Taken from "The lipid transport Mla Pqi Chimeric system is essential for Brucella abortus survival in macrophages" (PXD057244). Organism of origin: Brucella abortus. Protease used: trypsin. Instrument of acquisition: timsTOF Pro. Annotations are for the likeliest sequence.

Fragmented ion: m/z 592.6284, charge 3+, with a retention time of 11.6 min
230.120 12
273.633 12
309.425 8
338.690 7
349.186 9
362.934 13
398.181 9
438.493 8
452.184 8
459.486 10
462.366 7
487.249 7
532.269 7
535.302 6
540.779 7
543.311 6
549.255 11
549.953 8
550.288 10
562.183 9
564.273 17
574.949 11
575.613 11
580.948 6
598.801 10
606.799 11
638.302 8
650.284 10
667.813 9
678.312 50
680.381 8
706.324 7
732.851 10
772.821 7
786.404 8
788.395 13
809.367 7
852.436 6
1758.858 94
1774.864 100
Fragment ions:
ion	m/z
y4-18^2	230.120
y5-18^2	273.633
y3	349.186
b10-18^2	540.779
y5	564.273
b11^2	606.799
y12^2	667.813
y6	678.312
b6	680.381
y14^2	788.395
Rank 1: EAIKHTPSSFNSQSSR
Confidence: 0.90
Modified residues: none | Formula: C74H118N24O27 | Source protein: Nitroreductase domain-containing protein (BruAb2_0725, Q577Q3) | Residues: 35-50 | Protein's organism: Brucella abortus | Neutral mass: 1774.863 Da